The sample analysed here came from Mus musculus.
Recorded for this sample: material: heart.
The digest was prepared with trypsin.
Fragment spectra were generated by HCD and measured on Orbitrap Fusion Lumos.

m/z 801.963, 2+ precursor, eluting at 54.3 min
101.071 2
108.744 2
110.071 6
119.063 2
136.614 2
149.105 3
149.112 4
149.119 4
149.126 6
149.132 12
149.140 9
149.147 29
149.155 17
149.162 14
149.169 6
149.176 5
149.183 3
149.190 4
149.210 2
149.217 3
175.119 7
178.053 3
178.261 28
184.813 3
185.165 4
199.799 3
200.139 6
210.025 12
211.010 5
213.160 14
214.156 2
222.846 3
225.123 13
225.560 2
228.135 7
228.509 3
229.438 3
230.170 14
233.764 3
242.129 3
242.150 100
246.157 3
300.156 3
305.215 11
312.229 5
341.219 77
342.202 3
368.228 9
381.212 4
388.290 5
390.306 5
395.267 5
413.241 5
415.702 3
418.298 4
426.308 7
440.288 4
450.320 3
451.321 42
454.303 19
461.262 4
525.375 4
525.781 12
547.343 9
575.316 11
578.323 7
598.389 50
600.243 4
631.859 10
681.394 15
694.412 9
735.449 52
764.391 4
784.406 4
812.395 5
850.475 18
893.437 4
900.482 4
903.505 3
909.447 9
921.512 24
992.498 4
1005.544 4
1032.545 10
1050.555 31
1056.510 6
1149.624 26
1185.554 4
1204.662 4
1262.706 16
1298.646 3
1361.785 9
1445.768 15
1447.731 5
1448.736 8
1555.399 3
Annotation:
451.321	y1 +K[TMTpro]
598.389	y2 +F
735.449	y3 +H
850.475	y4 +D
921.512	y5 +A
461.262	y5(2+)
1050.555	y6 +E
525.781	y6(2+)
1149.624	y7 +V
575.316	y7(2+)
1262.706	y8 +L
631.859	y8(2+)
1361.785	y9 +V
681.394	y9(2+)
242.150	b2 +IQ
341.219	b3 +V
454.303	b4 +L
1005.544	b9
903.505	y5-H2O
1032.545	y6-H2O
225.123	b2-NH3
214.156	a2
426.308	a4
185.165	internal-VL-CO
200.139	internal-QV-CO
213.160	internal-VL
228.135	internal-QV
300.156	internal-VEA
312.229	internal-VLV
342.202	internal-LVE
413.241	internal-LVEA
440.288	internal-QVLV
101.071	imm(Q)
110.071	imm(H)
305.215	tag ion
Peptide candidates:
1. IQVLVEADHFK[TMTpro] - 99%
Formula: C68[13C]7H120N16[15N]2O20
Monoisotopic mass: 1601.9102 Da
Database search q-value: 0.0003
Source protein: Galectin-3 (Lgals3, P16110)
Taxon: Mus musculus
Stretches of unproven order: I1-Q2